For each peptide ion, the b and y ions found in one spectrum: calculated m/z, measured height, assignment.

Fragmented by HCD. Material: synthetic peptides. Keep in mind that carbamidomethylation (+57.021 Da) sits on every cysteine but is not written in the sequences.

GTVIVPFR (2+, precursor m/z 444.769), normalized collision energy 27
(631.393, 1000) <y5>
(518.309, 859) <y4>
(419.240, 691) <y3>
(730.461, 255) <y6>
(258.145, 178) <b3>
(371.229, 95) <b4>
(159.076, 91) <b2>
(175.119, 59) <y1>
(259.658, 31) <y4++>
(365.734, 18) <y6++>
(470.297, 16) <b5>
(322.187, 11) <y2>
(316.200, 5) <y5++>

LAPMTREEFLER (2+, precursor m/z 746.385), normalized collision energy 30
(175.119, 1000) <y1>
(654.324, 638) <y10++>
(1317.651, 447) <b11>
(564.314, 283) <y4>
(928.456, 265) <b8>
(185.128, 169) <b2>
(822.399, 152) <y6>
(693.357, 146) <y5>
(689.843, 138) <y11++>
(540.278, 61) <y8++>
(799.413, 59) <b7>
(1188.608, 57) <b10>
(670.370, 55) <b6>
(1075.524, 49) <b9>
(304.162, 45) <y2>
(282.181, 29) <b3>

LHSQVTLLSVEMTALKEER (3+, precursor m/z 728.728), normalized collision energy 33
(977.508, 1000) <y8>
(251.150, 659) <b2>
(1106.551, 364) <y9>
(846.468, 350) <y7>
(1292.651, 330) <y11>
(175.119, 294) <y1>
(745.420, 257) <y6>
(674.383, 211) <y5>
(1205.620, 168) <y10>
(561.299, 160) <y4>
(779.441, 150) <b7>
(892.525, 147) <b8>
(304.162, 136) <y2>
(666.357, 122) <b6>
(1405.736, 111) <y12>
(489.258, 63) <y8++>
(423.738, 61) <y7++>
(433.204, 58) <y3>
(565.309, 56) <b5>
(338.182, 53) <b3>
(646.829, 45) <y11++>
(603.313, 42) <y10++>
(810.437, 38) <y14++>

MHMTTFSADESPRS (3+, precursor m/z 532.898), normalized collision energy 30
(690.305, 1000) <y6>
(446.236, 837) <y4>
(575.278, 729) <y5>
(359.204, 450) <y3>
(761.342, 360) <y7>
(269.107, 259) <b2>
(848.374, 229) <y8>
(602.242, 189) <b5>
(400.147, 183) <b3>
(749.311, 173) <b6>
(836.343, 129) <b7>
(501.195, 84) <b4>
(418.675, 70) <b7++>
(106.050, 70) <y1>
(1022.407, 56) <b9>
(180.106, 47) <y3++>
(345.656, 44) <y6++>
(262.151, 37) <y2>
(907.380, 31) <b8>
(424.691, 23) <y8++>
(381.175, 21) <y7++>
(288.143, 19) <y5++>
(223.622, 19) <y4++>
(511.707, 19) <b9++>
(375.159, 18) <b6++>
(454.194, 9) <b8++>
(251.101, 8) <b4++>

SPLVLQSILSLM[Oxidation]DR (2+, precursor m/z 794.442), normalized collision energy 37
(298.176, 1000) <b3>
(185.092, 403) <b2>
(397.245, 338) <b4>
(175.119, 334) <y1>
(1191.640, 193) <y10>
(1078.556, 175) <y9>
(950.498, 152) <y8>
(750.381, 101) <y6>
(637.297, 101) <y5>
(510.329, 91) <b5>
(1290.709, 75) <y11>
(290.146, 55) <y2>
(863.466, 53) <y7>

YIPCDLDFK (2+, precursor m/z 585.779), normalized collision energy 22
(447.705, 1000) <y7++>
(894.403, 524) <y7>
(277.155, 198) <b2>
(294.181, 51) <y2>
(504.247, 9) <y8++>
(797.350, 8) <y6>
(637.319, 5) <y5>
(522.292, 4) <y4>
(877.376, 3) <b7>
(147.113, 3) <y1>
(409.208, 2) <y3>
(1007.487, 2) <y8>
(374.207, 2) <b3>

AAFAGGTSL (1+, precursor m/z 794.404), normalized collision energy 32
(290.150, 1000) <b3>
(219.134, 376) <y2>
(505.262, 230) <y6>
(475.230, 223) <b6>
(361.187, 222) <b4>
(434.225, 187) <y5>
(418.208, 170) <b5>
(576.278, 117) <b7>
(652.330, 114) <y7>
(320.182, 84) <y3>

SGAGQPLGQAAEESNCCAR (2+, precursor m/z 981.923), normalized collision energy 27
(781.838, 1000) <y14++>
(1562.669, 681) <y14>
(1352.532, 340) <y12>
(1167.452, 292) <y10>
(1096.415, 273) <y9>
(401.178, 258) <b5>
(1025.378, 170) <y8>
(896.335, 143) <y7>
(767.292, 139) <y6>
(611.315, 116) <b7>
(1295.510, 104) <y11>
(216.098, 90) <b3>
(796.395, 89) <b9>
(273.119, 74) <b4>
(867.432, 71) <b10>
(680.260, 52) <y5>
(1465.616, 48) <y13>
(874.378, 46) <y16++>
(845.867, 40) <y15++>
(566.217, 39) <y4>
(938.469, 38) <b11>
(668.336, 38) <b8>
(1067.512, 37) <b12>
(175.119, 35) <y1>
(909.897, 29) <y17++>
(1196.554, 28) <b13>
(406.187, 26) <y3>
(498.231, 26) <b6>
(246.156, 22) <y2>
(145.061, 18) <b2>
(676.770, 14) <y12++>
(1283.586, 10) <b14>
(733.312, 9) <y13++>

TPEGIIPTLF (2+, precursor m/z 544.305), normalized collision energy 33
(166.086, 1000) <y1>
(611.340, 598) <b6>
(498.256, 544) <b5>
(809.440, 201) <b8>
(279.170, 169) <y2>
(477.271, 166) <y4>
(385.172, 132) <b4>
(199.108, 94) <b2>

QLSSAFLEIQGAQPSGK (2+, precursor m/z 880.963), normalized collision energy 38
(388.219, 1000) <y4>
(644.336, 217) <y7>
(242.150, 209) <b2>
(291.166, 169) <y3>
(204.134, 161) <y2>
(885.479, 103) <y9>
(1014.521, 85) <y10>
(772.395, 70) <y8>
(516.278, 70) <y5>
(329.182, 62) <b3>
(1127.605, 58) <y11>
(147.113, 51) <y1>
(587.315, 49) <y6>
(1274.674, 40) <y12>
(634.320, 24) <b6>
(487.251, 19) <b5>
(876.446, 14) <b8>
(1519.775, 14) <y15>
(1345.711, 8) <y13>
(416.214, 7) <b4>

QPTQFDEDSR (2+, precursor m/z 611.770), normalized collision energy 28
(262.151, 1000) <y2>
(768.316, 996) <y6>
(621.247, 810) <y5>
(997.422, 353) <y8>
(506.221, 285) <y4>
(327.166, 228) <b3>
(377.178, 190) <y3>
(896.374, 125) <y7>
(547.741, 98) <y9++>
(499.215, 97) <y8++>
(175.119, 68) <y1>
(448.691, 60) <y7++>
(961.390, 34) <b8>
(226.119, 16) <b2>
(1094.475, 15) <y9>

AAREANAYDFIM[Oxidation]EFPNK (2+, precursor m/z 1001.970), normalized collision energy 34
(358.208, 1000) <y3>
(962.433, 816) <b9>
(1109.501, 366) <b10>
(261.156, 265) <y2>
(505.277, 248) <y4>
(1222.585, 225) <b11>
(847.406, 112) <b8>
(1498.663, 111) <b13>
(481.720, 108) <b9++>
(555.254, 83) <b10++>
(147.113, 80) <y1>
(684.342, 79) <b7>
(613.305, 68) <b6>
(1645.732, 52) <b14>
(299.183, 49) <b3>
(781.355, 35) <y6>
(428.225, 35) <b4>
(634.320, 35) <y5>
(1369.620, 34) <b12>
(611.796, 32) <b11++>
(499.262, 31) <b5>
(749.835, 13) <b13++>
(143.081, 12) <b2>